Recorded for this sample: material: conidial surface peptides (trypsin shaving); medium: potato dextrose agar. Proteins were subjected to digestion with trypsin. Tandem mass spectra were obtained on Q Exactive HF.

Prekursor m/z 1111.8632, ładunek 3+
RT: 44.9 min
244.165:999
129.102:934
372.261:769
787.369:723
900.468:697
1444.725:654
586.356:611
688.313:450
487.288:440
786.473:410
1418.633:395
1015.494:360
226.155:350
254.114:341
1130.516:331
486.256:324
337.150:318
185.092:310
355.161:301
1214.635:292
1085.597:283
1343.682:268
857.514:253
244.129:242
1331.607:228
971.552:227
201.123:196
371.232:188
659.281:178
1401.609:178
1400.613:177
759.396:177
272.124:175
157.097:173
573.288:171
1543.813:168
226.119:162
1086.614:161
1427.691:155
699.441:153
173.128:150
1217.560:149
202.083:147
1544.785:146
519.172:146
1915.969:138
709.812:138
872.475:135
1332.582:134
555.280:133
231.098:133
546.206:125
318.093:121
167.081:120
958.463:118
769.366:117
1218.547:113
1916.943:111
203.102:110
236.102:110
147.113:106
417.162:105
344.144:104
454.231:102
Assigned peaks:
- 147.113: y1 +K
- 244.165: y2 +P
- 372.261: y3 +K
- 487.288: y4 +D
- 586.356: y5 +V
- 699.441: y6 +I
- 786.473: y7 +S
- 857.514: y8 +A
- 971.552: y9 +N
- 1085.597: y10 +N
- 1214.635: y11 +E
- 1343.682: y12 +E
- 1444.725: y13 +T
- 1543.813: y14 +V
- 1915.969: y18
- 371.232: b3 +KLE
- 486.256: b4 +D
- 573.288: b5 +S
- 688.313: b6 +D
- 900.468: b8 +VI
- 1015.494: b9 +D
- 1130.516: b10 +D
- 1217.560: b11 +S
- 1331.607: b12 +N
- 1418.633: b13 +S
- 709.812: b13++
- 129.102: y1-H2O
- 226.155: y2-H2O
- 1427.691: y13-NH3
- 555.280: b5-H2O
- 769.366: b7-H2O
- 1400.613: b13-H2O
- 1401.609: b13-NH3
- 872.475: a8
- 157.097: int SP-CO
- 167.081: int SP-H2O
- 173.128: int TV-CO
- 185.092: int SP
- 201.123: int TV
- 202.083: int SN
- 203.102: int TE-CO
- 231.098: int TE
- 244.129: int DK
- 254.114: int SPS-H2O
- 272.124: int SPS
- 318.093: int DSD
- 344.144: int IDD
- 417.162: int DSDV
Putative peptide: KLEDSDVIDDSNSPSSTVTEENNASIVDKPK
Certainty: 0.99
Chemical formula: C137H225N37O59
Calculated mass: 3332.5743 Da
Mass error: -2.0 ppm
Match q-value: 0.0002